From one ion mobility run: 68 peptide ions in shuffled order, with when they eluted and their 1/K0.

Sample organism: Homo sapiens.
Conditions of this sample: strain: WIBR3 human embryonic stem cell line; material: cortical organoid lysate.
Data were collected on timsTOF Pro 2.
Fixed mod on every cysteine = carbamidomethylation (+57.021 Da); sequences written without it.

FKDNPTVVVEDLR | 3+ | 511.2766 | 45.8 min | 0.727
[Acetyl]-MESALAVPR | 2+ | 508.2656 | 54.8 min | 0.845
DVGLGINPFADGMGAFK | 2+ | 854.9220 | 82.0 min | 1.046
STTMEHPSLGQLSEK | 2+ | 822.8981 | 30.0 min | 1.011
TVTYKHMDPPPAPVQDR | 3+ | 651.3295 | 25.7 min | 0.817
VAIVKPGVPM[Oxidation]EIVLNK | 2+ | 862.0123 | 49.6 min | 1.082
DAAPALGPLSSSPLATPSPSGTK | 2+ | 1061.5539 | 60.8 min | 1.133
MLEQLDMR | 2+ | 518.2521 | 39.2 min | 0.817
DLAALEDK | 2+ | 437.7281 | 28.8 min | 0.745
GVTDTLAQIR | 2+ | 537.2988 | 42.2 min | 0.837
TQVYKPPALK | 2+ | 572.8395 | 21.4 min | 0.891
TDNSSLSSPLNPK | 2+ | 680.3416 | 28.8 min | 0.929
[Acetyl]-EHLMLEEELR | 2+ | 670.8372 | 69.7 min | 0.927
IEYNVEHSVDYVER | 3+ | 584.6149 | 39.8 min | 0.809
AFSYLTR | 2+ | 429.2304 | 29.7 min | 0.760
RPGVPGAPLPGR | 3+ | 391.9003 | 23.7 min | 0.699
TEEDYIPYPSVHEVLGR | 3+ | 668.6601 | 58.9 min | 0.828
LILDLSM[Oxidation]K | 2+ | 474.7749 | 46.1 min | 0.784
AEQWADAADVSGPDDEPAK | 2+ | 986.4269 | 40.6 min | 1.092
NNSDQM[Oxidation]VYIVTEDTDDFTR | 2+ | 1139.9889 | 54.5 min | 1.150
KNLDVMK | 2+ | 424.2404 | 8.1 min | 0.766
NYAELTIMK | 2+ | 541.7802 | 43.1 min | 0.850
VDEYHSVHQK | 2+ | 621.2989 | 3.6 min | 0.912
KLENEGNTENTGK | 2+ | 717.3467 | 3.6 min | 0.910
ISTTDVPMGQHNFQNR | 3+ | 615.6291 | 31.7 min | 0.800
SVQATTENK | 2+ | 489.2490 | 1.4 min | 0.775
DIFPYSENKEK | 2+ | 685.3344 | 30.2 min | 0.938
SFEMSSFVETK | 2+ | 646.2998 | 50.1 min | 0.903
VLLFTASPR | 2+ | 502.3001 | 45.7 min | 0.854
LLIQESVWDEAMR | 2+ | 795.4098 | 65.8 min | 0.995
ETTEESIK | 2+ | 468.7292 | 6.8 min | 0.780
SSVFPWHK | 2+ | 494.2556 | 31.5 min | 0.789
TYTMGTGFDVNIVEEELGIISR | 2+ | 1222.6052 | 100.3 min | 1.246
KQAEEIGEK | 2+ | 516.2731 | 2.5 min | 0.795
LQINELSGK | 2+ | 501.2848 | 30.6 min | 0.806
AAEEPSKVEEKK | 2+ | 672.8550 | 3.6 min | 0.912
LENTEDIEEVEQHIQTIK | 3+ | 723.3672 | 56.0 min | 0.924
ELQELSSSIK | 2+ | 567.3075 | 32.4 min | 0.845
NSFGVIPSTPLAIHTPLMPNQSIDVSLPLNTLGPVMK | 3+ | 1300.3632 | 102.0 min | 1.134
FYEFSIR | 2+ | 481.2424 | 48.9 min | 0.798
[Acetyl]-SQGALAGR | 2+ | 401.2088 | 2.9 min | 0.728
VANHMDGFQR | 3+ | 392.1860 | 12.0 min | 0.677
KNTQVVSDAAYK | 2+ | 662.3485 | 10.1 min | 0.918
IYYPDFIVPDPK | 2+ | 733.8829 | 65.3 min | 0.966
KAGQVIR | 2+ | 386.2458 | 0.2 min | 0.712
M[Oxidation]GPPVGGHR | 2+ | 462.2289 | 4.0 min | 0.761
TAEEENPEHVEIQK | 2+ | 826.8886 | 18.3 min | 1.001
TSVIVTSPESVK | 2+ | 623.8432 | 31.6 min | 0.893
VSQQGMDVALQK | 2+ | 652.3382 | 27.1 min | 0.896
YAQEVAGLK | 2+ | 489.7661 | 20.4 min | 0.793
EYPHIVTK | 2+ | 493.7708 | 16.5 min | 0.827
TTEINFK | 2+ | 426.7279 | 19.7 min | 0.746
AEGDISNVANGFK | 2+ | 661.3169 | 33.3 min | 0.927
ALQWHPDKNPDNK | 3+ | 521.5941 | 14.4 min | 0.750
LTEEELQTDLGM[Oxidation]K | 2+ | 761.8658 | 43.5 min | 0.984
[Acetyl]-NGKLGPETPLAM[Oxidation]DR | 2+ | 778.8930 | 45.7 min | 0.981
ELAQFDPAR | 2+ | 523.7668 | 32.2 min | 0.814
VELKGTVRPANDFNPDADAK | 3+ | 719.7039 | 32.4 min | 0.871
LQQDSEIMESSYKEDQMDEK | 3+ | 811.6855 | 35.2 min | 0.892
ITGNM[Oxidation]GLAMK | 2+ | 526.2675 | 18.2 min | 0.815
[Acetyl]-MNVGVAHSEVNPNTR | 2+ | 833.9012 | 36.0 min | 1.057
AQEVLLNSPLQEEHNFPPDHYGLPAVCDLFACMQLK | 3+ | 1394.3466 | 88.5 min | 1.145
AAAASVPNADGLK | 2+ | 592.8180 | 25.0 min | 0.873
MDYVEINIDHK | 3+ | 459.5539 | 40.8 min | 0.749
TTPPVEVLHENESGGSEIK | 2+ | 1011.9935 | 36.0 min | 1.095
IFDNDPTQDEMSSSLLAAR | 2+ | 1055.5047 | 60.2 min | 1.148
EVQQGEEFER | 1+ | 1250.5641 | 15.6 min | 1.526
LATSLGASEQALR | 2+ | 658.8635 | 36.2 min | 0.920